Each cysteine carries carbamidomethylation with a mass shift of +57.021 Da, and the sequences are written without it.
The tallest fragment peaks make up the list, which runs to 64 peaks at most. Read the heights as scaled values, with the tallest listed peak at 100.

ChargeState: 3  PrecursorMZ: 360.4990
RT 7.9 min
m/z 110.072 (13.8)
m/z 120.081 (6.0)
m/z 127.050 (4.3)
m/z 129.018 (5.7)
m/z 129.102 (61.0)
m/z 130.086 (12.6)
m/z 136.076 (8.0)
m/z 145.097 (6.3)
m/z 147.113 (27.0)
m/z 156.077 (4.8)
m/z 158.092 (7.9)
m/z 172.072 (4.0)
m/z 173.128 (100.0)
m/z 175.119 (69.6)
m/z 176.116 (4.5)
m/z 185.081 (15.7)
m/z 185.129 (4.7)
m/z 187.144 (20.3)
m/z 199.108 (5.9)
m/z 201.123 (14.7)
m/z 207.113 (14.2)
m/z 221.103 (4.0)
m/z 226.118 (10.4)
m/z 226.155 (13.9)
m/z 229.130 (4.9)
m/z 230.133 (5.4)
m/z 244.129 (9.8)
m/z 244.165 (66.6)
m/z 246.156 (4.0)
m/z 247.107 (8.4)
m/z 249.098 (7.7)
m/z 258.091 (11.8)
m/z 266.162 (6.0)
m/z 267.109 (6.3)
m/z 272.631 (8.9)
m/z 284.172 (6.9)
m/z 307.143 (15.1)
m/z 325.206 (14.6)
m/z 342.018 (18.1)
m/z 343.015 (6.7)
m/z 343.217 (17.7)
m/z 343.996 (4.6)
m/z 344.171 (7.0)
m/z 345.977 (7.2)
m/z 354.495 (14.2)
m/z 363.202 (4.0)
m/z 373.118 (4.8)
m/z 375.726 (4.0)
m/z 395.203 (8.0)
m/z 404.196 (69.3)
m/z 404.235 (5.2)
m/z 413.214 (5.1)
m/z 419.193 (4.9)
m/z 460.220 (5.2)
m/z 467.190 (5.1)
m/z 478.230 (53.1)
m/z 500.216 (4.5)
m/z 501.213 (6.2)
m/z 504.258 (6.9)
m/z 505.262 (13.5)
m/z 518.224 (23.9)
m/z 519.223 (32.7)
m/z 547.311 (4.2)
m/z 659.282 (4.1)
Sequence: EYKDMEHK (confident, 99%)
Mods: none; Chemical formula: C46H70N12O16S; Intensity explained: 23%
Marked peaks: 147.11 -> y1 +K, 284.17 -> y2 +H, 413.21 -> y3 +E, 207.11 -> y3++, 272.63 -> y4++ +M, 659.28 -> y5 +D, 467.19 -> b7++, 129.10 -> y1-H2O, 130.09 -> y1-NH3, 266.16 -> y2-H2O, 395.20 -> y3-H2O, 518.22 -> b4-H2O, 354.50 -> prec-H2O+++, 110.07 -> imm. H, 136.08 -> imm. Y

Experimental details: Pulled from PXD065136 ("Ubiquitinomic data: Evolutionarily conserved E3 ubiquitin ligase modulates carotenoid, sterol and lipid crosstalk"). The origin of the sample is Phaffia rhodozyma. The study asks how the E3 ubiquitin ligase PTR1 regulates carotenoid, sterol and lipid metabolism in the astaxanthin-producing yeast Xanthophyllomyces dendrorhous. Ubiquitinated peptides from wild-type strain CBS 6938 cells were compared with those from a PTR1-disrupted mutant. Sample details: strain: CBS 6938; genotype: wild type; material: cells; time: 12 h culture; extract: K-ε-GG ubiquitin remnant peptide enrichment. The digestion used trypsin. MS instrument: Q Exactive HF-X | fragmentation: HCD.